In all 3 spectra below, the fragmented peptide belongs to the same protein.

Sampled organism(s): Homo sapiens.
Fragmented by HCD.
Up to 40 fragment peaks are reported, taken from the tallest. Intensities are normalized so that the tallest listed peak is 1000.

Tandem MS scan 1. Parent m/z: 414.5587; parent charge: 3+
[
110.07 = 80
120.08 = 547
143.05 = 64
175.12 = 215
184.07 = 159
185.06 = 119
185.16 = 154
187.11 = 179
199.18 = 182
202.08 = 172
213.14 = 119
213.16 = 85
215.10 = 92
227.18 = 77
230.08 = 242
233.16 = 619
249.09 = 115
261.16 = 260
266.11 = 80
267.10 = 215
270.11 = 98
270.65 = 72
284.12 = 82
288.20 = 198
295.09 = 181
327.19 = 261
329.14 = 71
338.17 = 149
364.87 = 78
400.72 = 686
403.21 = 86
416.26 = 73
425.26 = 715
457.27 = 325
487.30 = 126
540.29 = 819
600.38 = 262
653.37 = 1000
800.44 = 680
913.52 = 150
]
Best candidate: NDVLFLDHIR
Probability: 99%
Ion assignments: 110.07 -> imm(H); 120.08 -> imm(F); 175.12 -> y1; 185.16 -> int. VL-CO; 187.11 -> int. DV-CO; 202.08 -> a2; 213.14 -> y3++; 213.16 -> int. VL; 215.10 -> int. DV; 230.08 -> b2; 233.16 -> int. LF-CO; 261.16 -> int. LF; 270.65 -> y4++; 288.20 -> y2; 327.19 -> y5++; 329.14 -> b3; 400.72 -> y6++; 425.26 -> y3; 457.27 -> y7++; 540.29 -> y4; 653.37 -> y5; 800.44 -> y6; 913.52 -> y7

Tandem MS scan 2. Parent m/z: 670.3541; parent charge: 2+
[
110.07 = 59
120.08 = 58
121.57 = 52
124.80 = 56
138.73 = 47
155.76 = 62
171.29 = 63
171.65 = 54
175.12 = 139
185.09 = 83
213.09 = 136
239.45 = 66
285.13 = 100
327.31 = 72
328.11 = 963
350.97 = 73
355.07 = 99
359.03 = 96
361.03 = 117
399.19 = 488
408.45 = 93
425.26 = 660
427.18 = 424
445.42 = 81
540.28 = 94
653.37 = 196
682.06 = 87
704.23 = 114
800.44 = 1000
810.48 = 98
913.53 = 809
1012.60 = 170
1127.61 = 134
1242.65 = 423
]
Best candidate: PN[Deamidated]DVLFLDHIR
Probability: 99%
Ion assignments: 110.07 -> imm(H); 120.08 -> imm(F); 175.12 -> y1; 185.09 -> a2; 213.09 -> b2; 328.11 -> b3; 399.19 -> a4; 425.26 -> y3; 427.18 -> b4; 540.28 -> y4; 653.37 -> y5; 800.44 -> y6; 913.53 -> y7; 1012.60 -> y8; 1127.61 -> y9; 1242.65 -> y10

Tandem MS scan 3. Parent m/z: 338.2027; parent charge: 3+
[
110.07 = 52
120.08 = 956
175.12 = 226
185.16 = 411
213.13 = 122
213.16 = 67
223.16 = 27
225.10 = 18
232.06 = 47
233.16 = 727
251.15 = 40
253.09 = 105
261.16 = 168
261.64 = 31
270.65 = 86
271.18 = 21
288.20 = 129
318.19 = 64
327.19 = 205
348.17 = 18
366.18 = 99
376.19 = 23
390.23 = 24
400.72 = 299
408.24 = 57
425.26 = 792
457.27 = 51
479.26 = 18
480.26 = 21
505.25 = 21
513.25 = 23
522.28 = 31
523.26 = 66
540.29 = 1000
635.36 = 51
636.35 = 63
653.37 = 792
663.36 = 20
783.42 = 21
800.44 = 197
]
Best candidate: VLFLDHIR
Probability: 99%
Ion assignments: 110.07 -> imm(H); 120.08 -> imm(F); 175.12 -> y1; 185.16 -> a2; 213.13 -> y3++; 213.16 -> b2; 223.16 -> int. HI-CO; 225.10 -> int. DH-CO; 233.16 -> int. LF-CO; 251.15 -> int. HI; 253.09 -> int. DH; 261.16 -> int. LF; 261.64 -> y4-H2O++; 270.65 -> y4++; 271.18 -> y2-NH3; 288.20 -> y2; 318.19 -> y5-H2O++; 327.19 -> y5++; 366.18 -> int. LDH; 376.19 -> int. FLD; 400.72 -> y6++; 408.24 -> y3-NH3; 425.26 -> y3; 457.27 -> y7++; 479.26 -> int. LDHI; 513.25 -> int. FLDH; 522.28 -> y4-H2O; 523.26 -> y4-NH3; 540.29 -> y4; 635.36 -> y5-H2O; 636.35 -> y5-NH3; 653.37 -> y5; 783.42 -> y6-NH3; 800.44 -> y6

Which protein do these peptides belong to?
Protein phosphatase 1 regulatory subunit 27 (PPP1R27, Q86WC6).

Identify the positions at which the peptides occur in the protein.
PNDVLFLDHIR (29-39), NDVLFLDHIR (30-39), VLFLDHIR (32-39).

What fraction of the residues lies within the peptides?
Coverage: 11 of 154 residues, 7%.